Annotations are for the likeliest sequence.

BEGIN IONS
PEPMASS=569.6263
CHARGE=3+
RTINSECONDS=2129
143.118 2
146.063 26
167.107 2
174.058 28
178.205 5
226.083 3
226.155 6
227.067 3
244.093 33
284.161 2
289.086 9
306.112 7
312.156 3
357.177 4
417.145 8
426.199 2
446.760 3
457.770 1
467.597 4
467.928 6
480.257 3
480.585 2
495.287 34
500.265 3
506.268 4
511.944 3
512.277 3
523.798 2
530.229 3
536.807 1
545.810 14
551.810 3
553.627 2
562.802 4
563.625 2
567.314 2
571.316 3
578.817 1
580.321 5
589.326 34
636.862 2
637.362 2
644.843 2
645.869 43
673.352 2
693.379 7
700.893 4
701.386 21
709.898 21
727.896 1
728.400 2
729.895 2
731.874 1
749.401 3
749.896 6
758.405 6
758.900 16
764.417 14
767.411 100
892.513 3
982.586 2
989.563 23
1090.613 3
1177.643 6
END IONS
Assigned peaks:
767.41	y15^2+
645.87	y13^2+
589.33	y12^2+
495.29	y10^2+
244.09	int DQ
174.06	b1
146.06	a1
989.56	y10
701.39	y14-NH3^2+
709.90	y14^2+
758.90	y15-NH3^2+
764.42	y8
545.81	y11^2+
289.09	b2
417.15	b3
693.38	y7
758.41	y15-H2O^2+
226.16	int PK
1177.64	y12
580.32	y12-H2O^2+
357.18	int DQL
700.89	y14-H2O^2+
892.51	y9
1090.61	y11
512.28	y15^3+ isotope
446.76	y9^2+
480.26	y5
530.23	b4
511.94	y15^3+
563.63	p-H2O^3+
637.36	y13-H2O^2+ isotope
636.86	y13-H2O^2+
536.81	y11-H2O^2+
Sequence: [+42.0106]-MDQLSTPKAGRPHGLG
Probability correct: 99%
Mods: acetylation on the N-terminus
Elemental formula: C72H119N23O23S
Mass error: +0.0 ppm
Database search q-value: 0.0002
From protein: Carbonic anhydrase (LOC112293188, A0A2K1J9A6)
Protein positions: 1-16
Taxon: Physcomitrium patens
Neutral mass: 1705.857 Da
Order not fixed by the main ion series: G10-R11, P12-G16

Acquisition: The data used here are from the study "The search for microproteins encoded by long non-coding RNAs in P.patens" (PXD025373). Sample: Physcomitrium patens. Experimental condition: material: gametophore; extract: endogenous peptides. Digestion protocol: none (no protease). Recorded with HCD fragmentation (instrument: Q Exactive HF).